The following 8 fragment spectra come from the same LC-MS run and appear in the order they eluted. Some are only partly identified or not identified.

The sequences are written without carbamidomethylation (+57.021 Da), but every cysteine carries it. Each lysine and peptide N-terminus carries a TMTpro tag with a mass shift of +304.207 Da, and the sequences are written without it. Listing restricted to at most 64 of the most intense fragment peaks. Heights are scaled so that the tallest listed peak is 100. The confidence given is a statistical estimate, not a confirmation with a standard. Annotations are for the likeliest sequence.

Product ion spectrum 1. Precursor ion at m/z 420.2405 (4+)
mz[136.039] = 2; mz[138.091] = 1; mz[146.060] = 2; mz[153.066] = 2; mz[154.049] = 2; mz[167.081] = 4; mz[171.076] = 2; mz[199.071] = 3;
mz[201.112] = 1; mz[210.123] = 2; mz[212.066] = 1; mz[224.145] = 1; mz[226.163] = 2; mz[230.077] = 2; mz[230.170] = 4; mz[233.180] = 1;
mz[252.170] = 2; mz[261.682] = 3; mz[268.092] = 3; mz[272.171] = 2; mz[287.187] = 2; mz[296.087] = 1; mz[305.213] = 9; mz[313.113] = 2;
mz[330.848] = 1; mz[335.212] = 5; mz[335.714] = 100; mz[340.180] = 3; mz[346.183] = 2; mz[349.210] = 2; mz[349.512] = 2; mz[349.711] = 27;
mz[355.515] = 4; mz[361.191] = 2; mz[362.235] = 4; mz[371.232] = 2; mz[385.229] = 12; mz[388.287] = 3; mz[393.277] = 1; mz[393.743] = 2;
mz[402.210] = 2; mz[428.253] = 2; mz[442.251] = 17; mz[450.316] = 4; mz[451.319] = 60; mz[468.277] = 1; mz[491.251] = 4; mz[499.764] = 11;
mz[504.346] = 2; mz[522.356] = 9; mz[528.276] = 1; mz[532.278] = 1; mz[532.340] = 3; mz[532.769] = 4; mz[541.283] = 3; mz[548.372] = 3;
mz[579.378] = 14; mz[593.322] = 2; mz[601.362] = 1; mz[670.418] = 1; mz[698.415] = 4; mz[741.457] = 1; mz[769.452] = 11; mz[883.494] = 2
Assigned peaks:
mz,ion
226.163,y1^2
261.682,y2^2
305.213,intact tag
362.235,b1
451.319,y1
504.346,a3
522.356,y2
532.340,b3
579.378,y3
601.362,b4
670.418,a5
698.415,b5
741.457,a6
769.452,b6
883.494,b7
Ranked matches:
1. GGLS[-18.0106]PANDTGAK | 85%
2. anything else | 15%
Calculated monoisotopic mass: 1676.9343 Da; Protein match: Glycylpeptide N-tetradecanoyltransferase 1 (NMT1, P30419); Observed mass: 1676.933 Da; Stretches of unproven order: G2-L3, D8-T9

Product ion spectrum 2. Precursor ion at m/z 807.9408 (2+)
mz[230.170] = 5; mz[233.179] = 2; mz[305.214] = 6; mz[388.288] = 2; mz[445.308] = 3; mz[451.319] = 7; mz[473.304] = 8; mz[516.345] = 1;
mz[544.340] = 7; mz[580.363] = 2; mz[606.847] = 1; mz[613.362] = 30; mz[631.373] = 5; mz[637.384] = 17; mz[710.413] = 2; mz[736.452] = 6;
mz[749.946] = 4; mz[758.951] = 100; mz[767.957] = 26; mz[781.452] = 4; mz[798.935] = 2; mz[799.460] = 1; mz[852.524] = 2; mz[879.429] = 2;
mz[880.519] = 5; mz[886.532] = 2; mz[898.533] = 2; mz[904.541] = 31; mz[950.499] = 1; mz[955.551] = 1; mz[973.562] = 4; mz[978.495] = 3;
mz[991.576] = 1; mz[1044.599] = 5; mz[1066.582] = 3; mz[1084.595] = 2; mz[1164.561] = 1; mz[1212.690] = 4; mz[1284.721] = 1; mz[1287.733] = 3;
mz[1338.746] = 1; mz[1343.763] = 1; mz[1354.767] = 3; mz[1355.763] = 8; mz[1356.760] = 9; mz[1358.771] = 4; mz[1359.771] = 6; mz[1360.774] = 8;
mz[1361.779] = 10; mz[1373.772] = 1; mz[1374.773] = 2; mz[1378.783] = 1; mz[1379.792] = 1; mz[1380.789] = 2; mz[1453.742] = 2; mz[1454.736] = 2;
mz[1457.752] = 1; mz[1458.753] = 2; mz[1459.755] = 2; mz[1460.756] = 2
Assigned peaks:
mz,ion
305.214,intact tag
445.308,a2
451.319,y1
473.304,b2
516.345,a3
544.340,b3
580.363,y2
613.362,b4-H3PO4
637.384,y3
710.413,b5-H3PO4
736.452,y4
758.951,precursor-H3PO4^2
781.452,b6-H3PO4
798.935,precursor-H2O^2
879.429,b6
880.519,b7-H3PO4
886.532,y6-H2O
904.541,y6
950.499,a7
973.562,y7-H3PO4
978.495,b7
1044.599,y8-H3PO4
1066.582,b9-H3PO4
1164.561,b9
Ranked matches:
1. PAAS[+79.9663]PAVGEK | 99%
Calculated monoisotopic mass: 1613.8675 Da; Protein match: CLK4-associating serine/arginine rich protein (CLASRP, Q8N2M8); Observed mass: 1613.867 Da; Stretches of unproven order: P1-A2, P5-A6

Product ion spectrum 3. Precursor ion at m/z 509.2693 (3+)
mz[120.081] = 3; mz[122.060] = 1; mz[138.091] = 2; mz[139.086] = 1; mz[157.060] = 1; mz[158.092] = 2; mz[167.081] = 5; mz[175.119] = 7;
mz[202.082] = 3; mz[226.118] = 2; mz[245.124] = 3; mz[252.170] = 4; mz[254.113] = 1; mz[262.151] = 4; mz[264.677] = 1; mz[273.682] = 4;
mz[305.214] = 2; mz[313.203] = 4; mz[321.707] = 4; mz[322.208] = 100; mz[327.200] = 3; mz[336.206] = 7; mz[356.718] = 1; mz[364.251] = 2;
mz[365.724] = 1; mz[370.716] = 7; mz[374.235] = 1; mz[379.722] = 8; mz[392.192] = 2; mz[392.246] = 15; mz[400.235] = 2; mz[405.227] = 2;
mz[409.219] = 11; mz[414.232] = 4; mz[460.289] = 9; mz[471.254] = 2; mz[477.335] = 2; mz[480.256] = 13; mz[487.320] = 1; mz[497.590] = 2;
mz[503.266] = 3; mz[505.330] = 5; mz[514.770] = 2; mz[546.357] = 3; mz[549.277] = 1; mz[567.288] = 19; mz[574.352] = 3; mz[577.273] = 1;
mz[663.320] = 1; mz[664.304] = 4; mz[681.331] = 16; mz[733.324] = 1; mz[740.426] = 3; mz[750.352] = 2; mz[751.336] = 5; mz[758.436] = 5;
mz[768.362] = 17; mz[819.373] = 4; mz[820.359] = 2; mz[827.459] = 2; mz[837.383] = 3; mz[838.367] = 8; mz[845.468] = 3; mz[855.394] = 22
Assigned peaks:
mz,ion
120.081,imm F
139.086,internal-S[-18.0106]P-CO
158.092,y1-NH3
167.081,internal-S[-18.0106]P
175.119,y1
202.082,internal-SN
245.124,y2-NH3
254.113,internal-S[-18.0106]PS
262.151,y2
305.214,intact tag
364.251,a1
392.192,y3-NH3
392.246,b1
409.219,y3
477.335,a2
480.256,y4
487.320,b2-H2O
503.266,precursor-H2O^3
505.330,b2
546.357,a3
549.277,y5-H2O
567.288,y5
574.352,b3
663.320,y6-H2O
664.304,y6-NH3
681.331,y6
740.426,b5-H2O
750.352,y7-H2O
751.336,y7-NH3
758.436,b5
768.362,y7
827.459,b6-H2O
837.383,y8-H2O
838.367,y8-NH3
845.468,b6
855.394,y8
Ranked matches:
1. SLS[-18.0106]PSSNSAFSR | 75%
2. SLSPS[-18.0106]SNSAFSR | 10%
Too few site-determining ions to place the modification firmly.
Protein match: Junctional cadherin 5-associated protein (JCAD, Q9P266); Observed mass: 1524.786 Da

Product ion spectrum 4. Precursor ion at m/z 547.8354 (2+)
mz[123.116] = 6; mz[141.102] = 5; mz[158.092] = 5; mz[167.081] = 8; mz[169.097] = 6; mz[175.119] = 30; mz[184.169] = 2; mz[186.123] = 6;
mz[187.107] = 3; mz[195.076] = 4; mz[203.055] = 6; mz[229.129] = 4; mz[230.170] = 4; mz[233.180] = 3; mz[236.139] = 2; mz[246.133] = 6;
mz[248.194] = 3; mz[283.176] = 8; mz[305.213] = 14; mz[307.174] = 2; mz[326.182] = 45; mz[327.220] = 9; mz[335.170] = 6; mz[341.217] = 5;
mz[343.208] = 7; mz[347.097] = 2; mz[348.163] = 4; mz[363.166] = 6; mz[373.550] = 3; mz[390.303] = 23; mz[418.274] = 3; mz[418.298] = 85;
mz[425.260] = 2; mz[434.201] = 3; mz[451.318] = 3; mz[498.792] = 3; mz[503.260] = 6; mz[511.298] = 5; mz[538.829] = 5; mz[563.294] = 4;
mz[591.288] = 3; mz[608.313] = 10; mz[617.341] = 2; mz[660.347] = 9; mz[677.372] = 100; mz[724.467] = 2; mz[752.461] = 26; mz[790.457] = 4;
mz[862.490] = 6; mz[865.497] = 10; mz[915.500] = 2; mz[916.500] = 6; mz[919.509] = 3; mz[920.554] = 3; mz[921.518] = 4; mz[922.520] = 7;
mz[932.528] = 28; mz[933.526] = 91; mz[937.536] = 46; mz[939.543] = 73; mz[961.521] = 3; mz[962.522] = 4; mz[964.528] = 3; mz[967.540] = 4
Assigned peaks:
mz,ion
141.102,internal-PA-CO
158.092,y1-NH3
167.081,internal-PS[-18.0106]
169.097,internal-PA
175.119,y1
229.129,y2-NH3
305.213,intact tag
326.182,y3-NH3
335.170,internal-PS[-18.0106]PA
343.208,y3
390.303,a1
418.298,b1
503.260,internal-PS[-18.0106]PAPA
511.298,y5
538.829,precursor-H2O^2
563.294,y6-NH3
660.347,y7-NH3
677.372,y7
724.467,a5
752.461,b5
920.554,b7
Ranked matches:
1. LPS[-18.0106]PAPAR | 90%
Calculated monoisotopic mass: 1093.6569 Da; Protein match: MICAL-like protein 2 (MICALL2, Q8IY33); Observed mass: 1093.656 Da; Stretches of unproven order: P2-S3, P4-A5, P6-A7

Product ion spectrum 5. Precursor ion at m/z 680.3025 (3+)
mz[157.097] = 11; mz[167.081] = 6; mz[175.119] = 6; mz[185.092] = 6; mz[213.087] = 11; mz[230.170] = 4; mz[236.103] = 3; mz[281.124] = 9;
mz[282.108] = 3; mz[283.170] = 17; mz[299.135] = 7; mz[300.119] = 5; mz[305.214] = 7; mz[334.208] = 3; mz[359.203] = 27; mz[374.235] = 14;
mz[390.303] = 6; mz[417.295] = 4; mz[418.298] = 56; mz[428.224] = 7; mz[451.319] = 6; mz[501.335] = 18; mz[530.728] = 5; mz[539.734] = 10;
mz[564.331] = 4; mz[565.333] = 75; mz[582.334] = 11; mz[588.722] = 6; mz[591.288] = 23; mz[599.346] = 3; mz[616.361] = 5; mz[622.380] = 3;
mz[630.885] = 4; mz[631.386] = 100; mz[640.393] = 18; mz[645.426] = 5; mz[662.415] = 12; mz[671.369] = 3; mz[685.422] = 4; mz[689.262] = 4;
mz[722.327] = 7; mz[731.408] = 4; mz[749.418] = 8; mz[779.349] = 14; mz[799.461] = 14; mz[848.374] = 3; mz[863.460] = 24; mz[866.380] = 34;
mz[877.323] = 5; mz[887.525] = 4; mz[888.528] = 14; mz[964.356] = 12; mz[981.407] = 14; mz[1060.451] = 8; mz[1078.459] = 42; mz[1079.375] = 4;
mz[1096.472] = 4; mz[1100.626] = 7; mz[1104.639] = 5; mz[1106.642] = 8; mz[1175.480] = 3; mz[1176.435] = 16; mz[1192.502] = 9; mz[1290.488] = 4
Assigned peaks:
mz,ion
157.097,internal-PS-CO
167.081,internal-PS-H2O
175.119,y1
185.092,internal-PS
213.087,internal-PD
281.124,internal-PSN-H2O
282.108,internal-PDS-H2O
299.135,internal-PSN
300.119,internal-PDS
305.214,intact tag
359.203,y3
390.303,a1
418.298,b1
428.224,y4-H3PO4
501.335,b2-CH4SO
539.734,y10-H3PO4^2
565.333,b2
588.722,y10^2
591.288,y5-H3PO4
685.422,b4-CH4SO
689.262,y5
722.327,y6-H3PO4
731.408,b4-H2O
749.418,b4
779.349,y7-H3PO4
799.461,b5-CH4SO
863.460,b5
866.380,y8-H3PO4
877.323,y7
964.356,y8
981.407,y9-H3PO4
1078.459,y10-H3PO4
1079.375,y9
1176.435,y10
1192.502,y11-H3PO4
1290.488,y11
Ranked matches:
1. LM[+15.9949]PSNPDSGMYS[+79.9663]PSR | 98%
Calculated monoisotopic mass: 2037.8862 Da; Protein match: AT-rich interactive domain-containing protein 1A (ARID1A, O14497); Observed mass: 2037.886 Da; Stretches of unproven order: P3-S4, G9-M10, Y11-S12, P13-S14

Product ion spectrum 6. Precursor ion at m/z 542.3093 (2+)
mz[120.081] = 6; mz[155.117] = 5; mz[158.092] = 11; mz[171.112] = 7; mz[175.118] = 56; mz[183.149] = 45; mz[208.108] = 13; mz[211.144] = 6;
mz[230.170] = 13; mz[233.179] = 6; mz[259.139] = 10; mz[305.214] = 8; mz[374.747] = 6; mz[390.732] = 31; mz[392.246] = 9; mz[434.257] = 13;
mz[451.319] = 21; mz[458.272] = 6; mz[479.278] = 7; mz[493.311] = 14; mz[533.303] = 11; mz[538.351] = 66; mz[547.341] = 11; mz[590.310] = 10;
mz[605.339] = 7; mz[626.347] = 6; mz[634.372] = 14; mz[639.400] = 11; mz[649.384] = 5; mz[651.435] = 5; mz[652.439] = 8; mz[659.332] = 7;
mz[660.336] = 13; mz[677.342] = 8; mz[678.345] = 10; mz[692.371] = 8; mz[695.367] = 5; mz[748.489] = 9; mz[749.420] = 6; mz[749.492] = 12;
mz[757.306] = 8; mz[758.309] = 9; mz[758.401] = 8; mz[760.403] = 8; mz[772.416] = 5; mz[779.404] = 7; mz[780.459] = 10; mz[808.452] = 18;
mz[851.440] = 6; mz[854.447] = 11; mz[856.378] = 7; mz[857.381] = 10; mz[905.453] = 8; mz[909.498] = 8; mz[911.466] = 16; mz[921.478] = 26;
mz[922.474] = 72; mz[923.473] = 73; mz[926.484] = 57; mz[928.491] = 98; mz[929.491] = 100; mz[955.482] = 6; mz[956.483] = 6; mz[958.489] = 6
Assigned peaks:
mz,ion
120.081,imm F
158.092,y1-NH3
175.118,y1
259.139,y2-NH3
305.214,intact tag
392.246,b1
458.272,y4
479.278,b2
533.303,precursor-H2O^2
605.339,y5
626.347,b3
692.371,y6
695.367,b4
780.459,a5
808.452,b5
909.498,b6
Ranked matches:
1. SSFS[-18.0106]ITR | 85%
2. anything else | 15%
Calculated monoisotopic mass: 1082.6045 Da; Protein match: Thyroid hormone receptor-associated protein 3 (THRAP3, Q9Y2W1); Observed mass: 1082.604 Da; Stretches of unproven order: none

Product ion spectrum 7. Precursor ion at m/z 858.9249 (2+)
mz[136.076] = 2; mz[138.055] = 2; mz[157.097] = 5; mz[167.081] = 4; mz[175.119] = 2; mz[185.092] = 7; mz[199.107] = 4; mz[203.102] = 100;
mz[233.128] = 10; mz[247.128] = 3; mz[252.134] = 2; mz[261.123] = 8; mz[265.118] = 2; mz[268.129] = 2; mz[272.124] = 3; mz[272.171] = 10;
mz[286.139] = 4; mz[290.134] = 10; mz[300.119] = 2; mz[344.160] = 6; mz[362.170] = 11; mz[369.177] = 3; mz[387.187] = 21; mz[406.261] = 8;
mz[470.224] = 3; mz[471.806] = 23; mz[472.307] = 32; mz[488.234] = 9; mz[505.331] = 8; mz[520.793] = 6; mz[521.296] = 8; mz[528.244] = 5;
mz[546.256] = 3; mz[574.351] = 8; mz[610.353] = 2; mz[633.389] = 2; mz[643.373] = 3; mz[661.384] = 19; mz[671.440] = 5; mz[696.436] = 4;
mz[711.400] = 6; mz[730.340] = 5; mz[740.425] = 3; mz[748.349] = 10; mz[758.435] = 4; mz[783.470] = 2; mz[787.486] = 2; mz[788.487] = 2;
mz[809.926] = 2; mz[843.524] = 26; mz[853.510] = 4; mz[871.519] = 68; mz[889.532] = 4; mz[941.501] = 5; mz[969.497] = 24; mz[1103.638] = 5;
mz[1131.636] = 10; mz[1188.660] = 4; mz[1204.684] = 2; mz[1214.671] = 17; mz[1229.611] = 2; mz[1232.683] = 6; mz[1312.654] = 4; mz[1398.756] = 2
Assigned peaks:
mz,ion
136.076,imm Y
185.092,y2-H2O
199.107,internal-TP
203.102,y2
233.128,internal-PY-CO
261.123,internal-PY
265.118,internal-YT
268.129,internal-TPS-H2O
272.124,y3-H2O
286.139,internal-TPS
290.134,y3
344.160,internal-PYT-H2O
362.170,internal-PYT
369.177,y4-H2O
387.187,y4
406.261,b1
470.224,y5-H2O
488.234,y5
505.331,b2
546.256,internal-PYTPS
574.351,b3-H2O
661.384,b4-H3PO4
730.340,y7-H2O
748.349,y7
758.435,b5-H3PO4
809.926,precursor-H3PO4^2
871.519,b6-H3PO4
941.501,a6
969.497,b6
1131.636,b8-H3PO4
1229.611,b8
1232.683,b9-H3PO4
1312.654,b9-H2O
Ranked matches:
1. TVSS[+79.9663]PIPYTPSPS | 55%
2. TVS[+79.9663]SPIPYTPSPS | 45%
Too few site-determining ions to place the modification firmly.
Protein match: Coiled-coil domain-containing protein 6 (CCDC6, Q16204); Observed mass: 1715.835 Da

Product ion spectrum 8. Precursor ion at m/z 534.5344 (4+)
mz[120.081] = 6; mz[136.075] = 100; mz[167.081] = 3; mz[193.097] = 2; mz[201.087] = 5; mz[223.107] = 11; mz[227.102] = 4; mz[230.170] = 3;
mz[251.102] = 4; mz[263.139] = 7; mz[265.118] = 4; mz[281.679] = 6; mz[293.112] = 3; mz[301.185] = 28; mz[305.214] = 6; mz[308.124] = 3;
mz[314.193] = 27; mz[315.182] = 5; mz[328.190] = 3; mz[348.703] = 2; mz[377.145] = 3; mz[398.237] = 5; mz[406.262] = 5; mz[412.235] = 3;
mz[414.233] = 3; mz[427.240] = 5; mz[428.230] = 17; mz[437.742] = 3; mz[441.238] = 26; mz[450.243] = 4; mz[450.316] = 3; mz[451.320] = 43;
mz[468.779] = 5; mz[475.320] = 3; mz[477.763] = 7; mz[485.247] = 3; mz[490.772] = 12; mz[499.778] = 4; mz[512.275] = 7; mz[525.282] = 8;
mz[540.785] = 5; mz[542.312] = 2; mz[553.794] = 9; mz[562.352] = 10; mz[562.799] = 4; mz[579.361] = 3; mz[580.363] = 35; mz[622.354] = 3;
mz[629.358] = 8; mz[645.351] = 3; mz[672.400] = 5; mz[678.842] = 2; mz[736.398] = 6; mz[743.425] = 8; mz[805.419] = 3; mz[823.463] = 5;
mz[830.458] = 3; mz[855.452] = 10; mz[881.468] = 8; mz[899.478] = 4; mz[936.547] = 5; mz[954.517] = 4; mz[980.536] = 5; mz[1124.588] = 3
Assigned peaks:
mz,ion
136.075,imm Y
167.081,internal-S[-18.0106]P
223.107,internal-YS-CO
227.102,internal-PE
251.102,internal-YS
265.118,internal-YE-CO
281.679,y2-H2O^2
293.112,internal-YE
305.214,intact tag
308.124,internal-SGY
406.262,b1
451.320,y1
562.352,y2-H2O
580.363,y2
743.425,y3
830.458,y4
881.468,b6-H2O
899.478,b6
980.536,b7-H2O
1124.588,b9-H2O
Ranked matches:
1. TTS[-18.0106]PPEVSGYSYEK | 25%
2. TT[-18.0106]SPPEVSGYSYEK | 10%
3. anything else | 65%
Too few site-determining ions to place the modification firmly.
Observed mass: 2134.108 Da

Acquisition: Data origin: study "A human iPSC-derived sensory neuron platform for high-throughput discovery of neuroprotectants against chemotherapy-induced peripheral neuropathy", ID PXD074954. Taxon: Homo sapiens. Conditions of this sample: run type: fraction series; extract: Fe-NTA phosphopeptide enrichment; fraction: 6. Protein digestion was performed with trypsin. Spectra from Orbitrap Ascend, fragmentation method HCD.